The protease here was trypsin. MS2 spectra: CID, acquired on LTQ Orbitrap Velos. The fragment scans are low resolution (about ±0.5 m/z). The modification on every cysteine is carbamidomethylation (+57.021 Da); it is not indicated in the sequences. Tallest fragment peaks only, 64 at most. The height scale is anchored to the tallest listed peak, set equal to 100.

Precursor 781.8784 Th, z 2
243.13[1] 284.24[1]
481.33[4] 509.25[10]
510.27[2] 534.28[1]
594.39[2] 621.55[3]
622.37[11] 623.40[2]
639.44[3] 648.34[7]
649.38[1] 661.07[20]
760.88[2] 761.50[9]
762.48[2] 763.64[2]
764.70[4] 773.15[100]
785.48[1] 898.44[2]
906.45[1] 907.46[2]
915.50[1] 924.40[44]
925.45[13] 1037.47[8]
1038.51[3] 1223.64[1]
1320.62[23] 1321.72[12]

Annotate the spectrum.
  534.28 y4
  648.34 y5
  761.50 y6
  924.40 y7
  1037.47 y8
  1320.62 y10
  661.07 y10++
  243.13 b2
  639.44 b5
  915.50 b7
  906.45 y7-H2O
  509.25 b4-NH3
  621.55 b5-H2O
  622.37 b5-NH3
  898.44 b7-NH3
  773.15 precursor-H2O++
  510.27 b4-NH3 13C
  623.40 b5-NH3 13C
  649.38 y5 13C
  762.48 y6 13C
  925.45 y7 13C
  1038.51 y8 13C
  1321.72 y10 13C

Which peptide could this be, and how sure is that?
1) QNPWIYLNEEEK | very high, 99%

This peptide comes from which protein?
Probable M18 family aminopeptidase 1 (apeA, P0C925), residues 4 to 15.